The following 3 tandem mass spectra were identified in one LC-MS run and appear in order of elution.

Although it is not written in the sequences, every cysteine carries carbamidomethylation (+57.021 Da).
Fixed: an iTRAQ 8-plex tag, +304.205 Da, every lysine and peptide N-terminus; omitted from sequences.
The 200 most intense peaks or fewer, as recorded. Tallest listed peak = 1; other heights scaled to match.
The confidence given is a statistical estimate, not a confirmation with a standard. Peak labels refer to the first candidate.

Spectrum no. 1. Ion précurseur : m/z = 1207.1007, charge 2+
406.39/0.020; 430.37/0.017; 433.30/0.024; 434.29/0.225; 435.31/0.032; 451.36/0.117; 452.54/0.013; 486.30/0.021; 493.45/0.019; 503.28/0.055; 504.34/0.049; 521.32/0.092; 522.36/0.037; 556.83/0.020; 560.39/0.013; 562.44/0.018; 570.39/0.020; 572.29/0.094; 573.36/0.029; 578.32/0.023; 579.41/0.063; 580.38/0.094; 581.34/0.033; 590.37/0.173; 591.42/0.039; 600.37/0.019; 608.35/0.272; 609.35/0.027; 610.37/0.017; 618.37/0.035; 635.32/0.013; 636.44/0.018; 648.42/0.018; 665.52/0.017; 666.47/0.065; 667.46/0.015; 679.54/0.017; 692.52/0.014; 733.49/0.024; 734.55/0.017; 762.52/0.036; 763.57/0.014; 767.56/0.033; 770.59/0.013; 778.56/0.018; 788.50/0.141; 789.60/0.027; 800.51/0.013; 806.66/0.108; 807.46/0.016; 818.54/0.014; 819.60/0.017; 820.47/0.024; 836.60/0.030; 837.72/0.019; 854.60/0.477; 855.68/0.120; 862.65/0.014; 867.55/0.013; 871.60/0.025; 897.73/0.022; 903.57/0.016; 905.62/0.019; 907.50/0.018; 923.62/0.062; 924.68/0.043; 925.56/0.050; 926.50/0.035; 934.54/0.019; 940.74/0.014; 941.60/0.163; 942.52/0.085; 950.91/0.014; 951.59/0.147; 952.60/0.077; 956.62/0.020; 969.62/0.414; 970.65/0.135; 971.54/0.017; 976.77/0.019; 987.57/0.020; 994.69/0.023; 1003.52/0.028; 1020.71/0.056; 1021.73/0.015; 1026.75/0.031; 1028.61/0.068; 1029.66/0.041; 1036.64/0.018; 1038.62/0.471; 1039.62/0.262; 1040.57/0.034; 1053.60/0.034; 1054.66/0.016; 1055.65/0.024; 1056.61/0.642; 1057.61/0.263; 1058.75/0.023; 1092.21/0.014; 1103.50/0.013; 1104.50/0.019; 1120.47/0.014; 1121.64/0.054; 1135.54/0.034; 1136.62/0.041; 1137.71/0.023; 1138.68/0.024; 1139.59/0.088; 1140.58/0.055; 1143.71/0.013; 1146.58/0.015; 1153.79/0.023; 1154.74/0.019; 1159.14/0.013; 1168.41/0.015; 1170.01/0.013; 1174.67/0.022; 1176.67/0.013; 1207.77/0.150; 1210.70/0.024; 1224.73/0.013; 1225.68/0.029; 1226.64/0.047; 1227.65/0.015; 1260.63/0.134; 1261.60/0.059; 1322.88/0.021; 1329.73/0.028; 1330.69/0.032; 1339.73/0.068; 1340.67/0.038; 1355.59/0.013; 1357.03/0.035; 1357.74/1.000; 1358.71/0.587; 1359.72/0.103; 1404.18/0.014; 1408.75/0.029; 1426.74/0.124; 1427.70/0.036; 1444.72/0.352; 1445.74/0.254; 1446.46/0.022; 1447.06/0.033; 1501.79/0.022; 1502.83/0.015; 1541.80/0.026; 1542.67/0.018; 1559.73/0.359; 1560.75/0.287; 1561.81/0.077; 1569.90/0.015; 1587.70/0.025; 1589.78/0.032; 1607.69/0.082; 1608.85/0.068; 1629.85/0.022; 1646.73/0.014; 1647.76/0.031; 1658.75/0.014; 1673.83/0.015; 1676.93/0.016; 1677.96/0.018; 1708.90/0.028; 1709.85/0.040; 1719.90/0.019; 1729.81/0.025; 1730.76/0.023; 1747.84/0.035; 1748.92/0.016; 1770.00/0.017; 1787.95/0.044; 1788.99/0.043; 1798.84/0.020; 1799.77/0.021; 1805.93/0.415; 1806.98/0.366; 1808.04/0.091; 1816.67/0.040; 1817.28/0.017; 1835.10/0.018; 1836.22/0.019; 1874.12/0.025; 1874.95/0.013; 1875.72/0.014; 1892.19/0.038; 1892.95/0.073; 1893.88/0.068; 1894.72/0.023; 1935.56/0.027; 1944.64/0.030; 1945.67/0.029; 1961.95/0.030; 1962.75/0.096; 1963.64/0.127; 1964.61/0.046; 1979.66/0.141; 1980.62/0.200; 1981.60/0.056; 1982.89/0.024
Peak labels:
m/z 451.36: y1
m/z 522.36: y2
m/z 579.41: y3
m/z 666.47: y4
m/z 767.56: y5
m/z 854.60: y6
m/z 1056.61: y8
m/z 1260.63: y10
m/z 1357.74: y11
m/z 1444.72: y12
m/z 1607.69: y13
m/z 1708.90: y14
m/z 1805.93: y15
m/z 1892.95: y16
m/z 434.29: b1
m/z 521.32: b2
m/z 608.35: b3
m/z 806.66: b5
m/z 1210.70: b9
m/z 1559.73: b12
m/z 1747.84: b14
m/z 433.30: y1-H2O
m/z 836.60: y6-H2O
m/z 1589.78: y13-H2O
m/z 1787.95: y15-H2O
m/z 1961.95: y17-H2O
m/z 503.28: b2-H2O
m/z 590.37: b3-H2O
m/z 788.50: b5-H2O
m/z 1135.54: b8-H2O
m/z 1541.80: b12-H2O
m/z 1729.81: b14-H2O
m/z 580.38: a3
m/z 941.60: a6
m/z 1028.61: a7
m/z 1329.73: a10
m/z 951.59: y7-H2O or b6-H2O
m/z 969.62: y7 or b6
m/z 1038.62: b7-H2O or y8-H2O
m/z 1426.74: b11-H2O or y12-H2O
m/z 435.31: b1 13C
m/z 452.54: y1 13C
m/z 591.42: b3-H2O 13C
m/z 609.35: b3 13C
m/z 667.46: y4 13C
m/z 789.60: b5-H2O 13C
m/z 807.46: b5 13C
m/z 837.72: y6-H2O 13C
m/z 855.68: y6 13C
m/z 1057.61: y8 13C
m/z 1261.60: y10 13C
m/z 1358.71: y11 13C
m/z 1445.74: y12 13C
m/z 1542.67: b12-H2O 13C
m/z 1560.75: b12 13C
m/z 1608.85: y13 13C
m/z 1730.76: b14-H2O 13C
m/z 1748.92: b14 13C
m/z 1806.98: y15 13C
m/z 1893.88: y16 13C
Interpretation: ESSPTYSPGFSDSTSGAK 99%
Modifications: only the fixed ones
Formula: C90[13C]14H161N25[15N]2O38
Monoisotopic mass: 2412.1906 Da

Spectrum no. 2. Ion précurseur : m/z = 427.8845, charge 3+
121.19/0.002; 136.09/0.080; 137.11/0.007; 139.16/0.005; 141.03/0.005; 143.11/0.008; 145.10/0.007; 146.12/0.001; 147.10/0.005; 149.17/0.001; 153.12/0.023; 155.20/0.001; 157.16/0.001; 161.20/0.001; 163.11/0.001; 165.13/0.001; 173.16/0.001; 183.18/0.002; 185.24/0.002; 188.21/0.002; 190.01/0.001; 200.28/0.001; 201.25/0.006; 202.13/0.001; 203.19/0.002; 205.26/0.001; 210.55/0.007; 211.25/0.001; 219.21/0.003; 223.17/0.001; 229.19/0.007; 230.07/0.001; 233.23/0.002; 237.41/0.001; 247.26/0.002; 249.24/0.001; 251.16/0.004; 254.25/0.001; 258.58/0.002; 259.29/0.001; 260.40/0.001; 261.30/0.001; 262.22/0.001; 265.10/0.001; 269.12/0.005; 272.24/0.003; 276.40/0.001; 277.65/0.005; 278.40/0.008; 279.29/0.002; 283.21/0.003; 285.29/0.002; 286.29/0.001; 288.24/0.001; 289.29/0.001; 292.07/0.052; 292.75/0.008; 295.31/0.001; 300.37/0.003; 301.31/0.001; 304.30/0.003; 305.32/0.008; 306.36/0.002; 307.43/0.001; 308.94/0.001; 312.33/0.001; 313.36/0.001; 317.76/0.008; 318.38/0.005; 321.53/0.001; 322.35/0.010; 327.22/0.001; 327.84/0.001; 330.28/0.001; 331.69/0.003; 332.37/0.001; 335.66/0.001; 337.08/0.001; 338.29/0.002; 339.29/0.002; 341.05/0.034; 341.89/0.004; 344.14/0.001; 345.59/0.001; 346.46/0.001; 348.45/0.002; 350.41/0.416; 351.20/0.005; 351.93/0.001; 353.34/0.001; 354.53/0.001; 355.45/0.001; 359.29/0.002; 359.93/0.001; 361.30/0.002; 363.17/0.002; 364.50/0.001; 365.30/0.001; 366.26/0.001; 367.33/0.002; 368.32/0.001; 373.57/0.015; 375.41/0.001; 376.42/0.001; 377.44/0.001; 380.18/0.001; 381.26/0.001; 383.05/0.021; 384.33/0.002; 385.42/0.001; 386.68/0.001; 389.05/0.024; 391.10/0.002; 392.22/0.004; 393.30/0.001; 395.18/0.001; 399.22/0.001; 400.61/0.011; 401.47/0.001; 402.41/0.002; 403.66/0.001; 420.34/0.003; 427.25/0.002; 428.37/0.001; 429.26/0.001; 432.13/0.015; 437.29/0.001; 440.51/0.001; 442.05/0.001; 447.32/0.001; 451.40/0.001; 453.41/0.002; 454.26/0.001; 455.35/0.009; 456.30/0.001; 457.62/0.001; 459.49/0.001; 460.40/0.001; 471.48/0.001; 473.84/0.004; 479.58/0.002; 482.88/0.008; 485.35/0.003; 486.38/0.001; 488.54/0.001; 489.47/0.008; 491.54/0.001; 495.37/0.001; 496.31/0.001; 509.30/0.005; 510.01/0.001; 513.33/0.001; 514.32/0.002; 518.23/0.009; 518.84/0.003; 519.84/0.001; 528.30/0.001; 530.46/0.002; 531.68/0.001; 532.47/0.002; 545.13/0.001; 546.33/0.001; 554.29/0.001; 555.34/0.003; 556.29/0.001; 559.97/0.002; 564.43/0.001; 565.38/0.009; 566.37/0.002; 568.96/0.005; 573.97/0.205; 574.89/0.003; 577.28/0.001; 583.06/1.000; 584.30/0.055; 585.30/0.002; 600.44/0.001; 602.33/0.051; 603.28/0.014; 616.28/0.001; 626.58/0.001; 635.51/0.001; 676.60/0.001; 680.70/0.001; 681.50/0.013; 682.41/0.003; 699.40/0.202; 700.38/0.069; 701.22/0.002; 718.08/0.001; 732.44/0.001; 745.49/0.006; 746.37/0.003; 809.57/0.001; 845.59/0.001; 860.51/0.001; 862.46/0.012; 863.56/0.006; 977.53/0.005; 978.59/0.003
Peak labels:
m/z 602.33: y5
m/z 699.40: y6
m/z 350.41: y6 2+
m/z 583.06: b7 2+
m/z 573.97: b7-H2O 2+
m/z 136.09: imm. Y
m/z 603.28: y5 13C
m/z 700.38: y6 13C
Interpretation: DYPFHAEV 90%
Modifications: only the fixed ones
Formula: C53[13C]7H84N13[15N]O17
Monoisotopic mass: 1280.6344 Da

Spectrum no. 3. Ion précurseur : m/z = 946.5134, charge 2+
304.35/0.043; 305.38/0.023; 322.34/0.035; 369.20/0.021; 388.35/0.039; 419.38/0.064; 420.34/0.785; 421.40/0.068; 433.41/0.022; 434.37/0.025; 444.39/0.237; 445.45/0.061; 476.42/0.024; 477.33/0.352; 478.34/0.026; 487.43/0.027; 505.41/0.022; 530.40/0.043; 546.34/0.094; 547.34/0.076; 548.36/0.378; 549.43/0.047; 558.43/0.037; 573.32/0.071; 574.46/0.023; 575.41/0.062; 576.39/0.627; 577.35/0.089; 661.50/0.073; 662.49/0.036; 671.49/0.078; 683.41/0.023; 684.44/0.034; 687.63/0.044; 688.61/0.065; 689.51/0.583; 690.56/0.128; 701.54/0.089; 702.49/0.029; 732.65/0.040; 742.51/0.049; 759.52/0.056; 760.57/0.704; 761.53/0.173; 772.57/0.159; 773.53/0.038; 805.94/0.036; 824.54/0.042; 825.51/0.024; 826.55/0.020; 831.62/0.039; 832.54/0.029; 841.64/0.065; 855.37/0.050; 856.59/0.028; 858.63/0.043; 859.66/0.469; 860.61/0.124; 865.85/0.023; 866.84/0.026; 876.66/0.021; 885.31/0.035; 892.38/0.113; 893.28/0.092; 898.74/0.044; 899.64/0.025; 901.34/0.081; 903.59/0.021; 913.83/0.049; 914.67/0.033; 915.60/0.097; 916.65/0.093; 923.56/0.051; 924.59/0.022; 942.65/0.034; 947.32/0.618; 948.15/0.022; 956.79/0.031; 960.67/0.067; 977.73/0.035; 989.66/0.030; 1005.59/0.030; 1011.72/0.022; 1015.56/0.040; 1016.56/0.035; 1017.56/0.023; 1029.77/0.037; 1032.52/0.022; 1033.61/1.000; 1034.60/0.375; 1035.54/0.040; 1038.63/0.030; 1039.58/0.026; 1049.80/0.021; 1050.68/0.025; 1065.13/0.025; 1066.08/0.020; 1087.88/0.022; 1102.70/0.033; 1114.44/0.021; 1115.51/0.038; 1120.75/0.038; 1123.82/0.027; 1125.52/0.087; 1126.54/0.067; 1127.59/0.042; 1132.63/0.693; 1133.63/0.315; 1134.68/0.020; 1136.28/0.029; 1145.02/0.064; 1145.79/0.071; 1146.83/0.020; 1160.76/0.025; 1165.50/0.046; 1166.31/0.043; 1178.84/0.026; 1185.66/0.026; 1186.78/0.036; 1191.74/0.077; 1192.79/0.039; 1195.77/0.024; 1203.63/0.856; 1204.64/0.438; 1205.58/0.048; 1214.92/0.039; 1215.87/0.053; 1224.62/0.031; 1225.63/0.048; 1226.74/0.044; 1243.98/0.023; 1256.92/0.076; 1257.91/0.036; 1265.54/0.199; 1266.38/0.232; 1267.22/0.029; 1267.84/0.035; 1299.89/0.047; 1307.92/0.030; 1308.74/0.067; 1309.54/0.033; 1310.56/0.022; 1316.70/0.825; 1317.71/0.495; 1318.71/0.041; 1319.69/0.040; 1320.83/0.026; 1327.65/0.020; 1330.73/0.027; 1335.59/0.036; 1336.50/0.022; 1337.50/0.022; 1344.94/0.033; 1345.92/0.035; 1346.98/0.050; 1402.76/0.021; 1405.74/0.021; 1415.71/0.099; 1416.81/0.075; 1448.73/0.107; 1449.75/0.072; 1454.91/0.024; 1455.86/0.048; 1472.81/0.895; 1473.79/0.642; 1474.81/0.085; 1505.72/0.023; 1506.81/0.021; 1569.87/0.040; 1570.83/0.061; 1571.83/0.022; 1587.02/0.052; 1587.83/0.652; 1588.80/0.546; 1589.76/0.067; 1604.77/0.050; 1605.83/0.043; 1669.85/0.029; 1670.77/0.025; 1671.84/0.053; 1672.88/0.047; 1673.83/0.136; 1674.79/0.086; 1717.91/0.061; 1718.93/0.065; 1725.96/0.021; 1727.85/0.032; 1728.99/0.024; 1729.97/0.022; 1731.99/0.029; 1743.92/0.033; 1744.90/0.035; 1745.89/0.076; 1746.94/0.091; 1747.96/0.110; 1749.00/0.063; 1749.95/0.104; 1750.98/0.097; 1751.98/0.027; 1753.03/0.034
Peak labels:
m/z 444.39: y4
m/z 573.32: y5
m/z 701.54: y6
m/z 772.57: y7
m/z 1033.61: y9
m/z 1132.63: y10
m/z 1203.63: y11
m/z 1316.70: y12
m/z 1415.71: y13
m/z 1472.81: y14
m/z 420.34: b1
m/z 477.33: b2
m/z 576.39: b3
m/z 689.51: b4
m/z 760.57: b5
m/z 859.66: b6
m/z 960.67: b7
m/z 1120.75: b8
m/z 1191.74: b9
m/z 1448.73: b11
m/z 1717.91: b14
m/z 684.44: y6-NH3
m/z 915.60: y8-NH3
m/z 1015.56: y9-H2O
m/z 1185.66: y11-H2O
m/z 1454.91: y14-H2O
m/z 1455.86: y14-NH3
m/z 558.43: b3-H2O
m/z 671.49: b4-H2O
m/z 742.51: b5-H2O
m/z 841.64: b6-H2O
m/z 942.65: b7-H2O
m/z 1102.70: b8-H2O
m/z 548.36: a3
m/z 661.50: a4
m/z 831.62: a6
m/z 421.40: b1 13C
m/z 445.45: y4 13C
m/z 478.34: b2 13C
m/z 574.46: y5 13C
m/z 577.35: b3 13C
m/z 690.56: b4 13C
m/z 702.49: y6 13C
m/z 761.53: b5 13C
m/z 773.53: y7 13C
m/z 860.61: b6 13C
m/z 1034.60: y9 13C
m/z 1133.63: y10 13C
m/z 1192.79: b9 13C
m/z 1204.64: y11 13C
m/z 1317.71: y12 13C
m/z 1416.81: y13 13C
m/z 1449.75: b11 13C
m/z 1473.79: y14 13C
m/z 1718.93: b14 13C
Interpretation: DGVLAVTCAQEGVIR 99%
Modifications: only the fixed ones
Formula: C73[13C]7H138N23[15N]O26S
Monoisotopic mass: 1891.0140 Da

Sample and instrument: Sample species: Rattus rattus. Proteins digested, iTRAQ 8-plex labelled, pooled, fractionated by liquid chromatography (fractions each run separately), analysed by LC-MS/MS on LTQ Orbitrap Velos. Conditions of this sample: material: INS-1E insulinoma cells; strain: INS-1E. Proteolysis: trypsin. The mass spectrometer used was LTQ Orbitrap Velos, with CID as the fragmentation method. Fragment masses are of low resolution, good to about 0.5 m/z.